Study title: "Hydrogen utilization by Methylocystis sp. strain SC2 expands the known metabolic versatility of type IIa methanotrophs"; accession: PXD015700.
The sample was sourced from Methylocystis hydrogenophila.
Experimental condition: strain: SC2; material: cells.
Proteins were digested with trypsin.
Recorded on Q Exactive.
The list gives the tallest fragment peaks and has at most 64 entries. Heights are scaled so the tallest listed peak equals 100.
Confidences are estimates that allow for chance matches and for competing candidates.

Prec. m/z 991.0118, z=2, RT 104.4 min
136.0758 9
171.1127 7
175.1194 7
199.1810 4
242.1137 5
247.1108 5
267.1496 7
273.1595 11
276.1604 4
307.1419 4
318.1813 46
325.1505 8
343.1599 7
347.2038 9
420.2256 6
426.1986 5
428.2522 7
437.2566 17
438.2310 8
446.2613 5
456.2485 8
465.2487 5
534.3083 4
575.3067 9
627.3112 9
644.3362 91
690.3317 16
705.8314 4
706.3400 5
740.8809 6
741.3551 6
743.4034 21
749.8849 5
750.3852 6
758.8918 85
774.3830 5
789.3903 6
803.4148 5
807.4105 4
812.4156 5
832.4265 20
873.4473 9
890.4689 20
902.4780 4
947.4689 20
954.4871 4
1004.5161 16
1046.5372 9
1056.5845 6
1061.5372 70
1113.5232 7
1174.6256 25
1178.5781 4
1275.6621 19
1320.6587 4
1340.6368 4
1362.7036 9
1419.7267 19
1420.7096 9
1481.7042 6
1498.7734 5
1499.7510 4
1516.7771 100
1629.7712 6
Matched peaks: y1 +R (175.12), y3 +AT (347.20), y6 +PAE (644.34), y7 +V (743.40), y8 +F (890.47), y9 +N (1004.52), y10 +G (1061.54), y11 +I (1174.63), y12 +T (1275.66), y13 +S (1362.70), y14 +G (1419.73), y15 +P (1516.78), y15^2 (758.89), y16^2 +F (832.43), b2 +LG (171.11), b3 +F (318.18), b4 +F (465.25), b8 (807.41), y6-NH3 (627.31), y8-NH3 (873.45), y15-H2O (1498.77), y15-NH3 (1499.75), y15-H2O^2 (749.88), y15-NH3^2 (750.39), b8-H2O (789.39), b9-H2O (902.48), b13-NH3 (1320.66), a4 (437.26), internal PGS (242.11), internal PGST (343.16), internal PGSTI (456.25)
Top candidate: LGFFPGSTIGNFVPAEATR
Confidence in the match: 0.99
Modified residues: none
Elemental formula: C92H137N23O26
Calculated mass: 1980.0105 Da
Cleavages seen: 14 of 18
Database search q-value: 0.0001
From protein: L-histidine N(Alpha)-methyltransferase (egtD, A0ABX6EKW4)
Measured neutral mass: 1980.009 Da